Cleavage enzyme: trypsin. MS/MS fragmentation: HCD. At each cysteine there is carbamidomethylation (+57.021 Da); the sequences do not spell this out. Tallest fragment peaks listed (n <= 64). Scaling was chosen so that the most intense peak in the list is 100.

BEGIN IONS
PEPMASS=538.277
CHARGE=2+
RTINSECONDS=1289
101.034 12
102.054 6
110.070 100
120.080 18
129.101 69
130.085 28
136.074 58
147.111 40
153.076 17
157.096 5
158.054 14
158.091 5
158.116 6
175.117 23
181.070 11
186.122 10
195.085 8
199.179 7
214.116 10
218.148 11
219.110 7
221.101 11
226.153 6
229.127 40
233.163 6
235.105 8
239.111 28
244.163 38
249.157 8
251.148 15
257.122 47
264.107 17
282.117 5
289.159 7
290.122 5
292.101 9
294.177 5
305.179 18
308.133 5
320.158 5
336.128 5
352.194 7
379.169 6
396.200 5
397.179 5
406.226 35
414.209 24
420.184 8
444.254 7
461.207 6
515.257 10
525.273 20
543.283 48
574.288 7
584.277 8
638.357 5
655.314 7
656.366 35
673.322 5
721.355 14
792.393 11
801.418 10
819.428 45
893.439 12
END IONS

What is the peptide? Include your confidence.
[Carbamyl]-GGVYLHTSAK - firm

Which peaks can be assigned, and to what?
101.034 b1+ | 110.070 imm(H) | 129.101 y1-H2O+ | 130.085 y1-NH3+ | 136.074 imm(Y) | 147.111 y1+ | 157.096 internal-GV | 158.054 b2+ | 218.148 y2+ | 229.127 a3+ | 239.111 b3-H2O+ | 251.148 internal-LH | 257.122 b3+ | 305.179 y3+ | 320.158 internal-GVY | 352.194 internal-LHT | 397.179 internal-HTSA | 406.226 y4+ | 414.209 internal-YLH | 420.184 b4+ | 515.257 b5-H2O+ | 525.273 y5-H2O+ | 543.283 y5+ | 638.357 y6-H2O+ | 656.366 y6+ | 801.418 y7-H2O+ | 819.428 y7+